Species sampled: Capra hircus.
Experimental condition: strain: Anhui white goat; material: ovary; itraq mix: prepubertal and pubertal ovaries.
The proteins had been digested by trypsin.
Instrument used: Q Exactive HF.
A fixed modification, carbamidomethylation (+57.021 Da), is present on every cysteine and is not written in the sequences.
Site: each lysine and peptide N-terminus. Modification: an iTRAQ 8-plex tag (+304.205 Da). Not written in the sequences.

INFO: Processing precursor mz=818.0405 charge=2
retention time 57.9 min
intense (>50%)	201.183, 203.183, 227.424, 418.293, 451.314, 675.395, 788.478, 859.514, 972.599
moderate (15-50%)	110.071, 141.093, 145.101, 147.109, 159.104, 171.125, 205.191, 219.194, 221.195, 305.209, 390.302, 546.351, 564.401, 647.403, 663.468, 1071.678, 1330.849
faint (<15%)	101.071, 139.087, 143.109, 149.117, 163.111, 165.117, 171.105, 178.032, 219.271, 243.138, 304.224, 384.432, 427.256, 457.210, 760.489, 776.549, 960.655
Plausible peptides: {"LQELALVLK": 0.90}
Modifications: only the fixed ones; Molecular formula: C62[13C]14H135N17[15N]2O19; Theoretical neutral mass: 1634.0592 Da; Intensity explained: 55%; Bond coverage: 8 of 8; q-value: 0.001; Precursor neutral mass: 1634.066 Da
What each peak is:
451.314: y1
564.401: y2
663.468: y3
776.549: y4
418.293: b1
546.351: b2
675.395: b3
788.478: b4
859.514: b5
972.599: b6
1071.678: b7
390.302: a1
647.403: a3
760.489: a4
427.256: ELAL internal
101.071: immonium Q
305.209: cleaved tag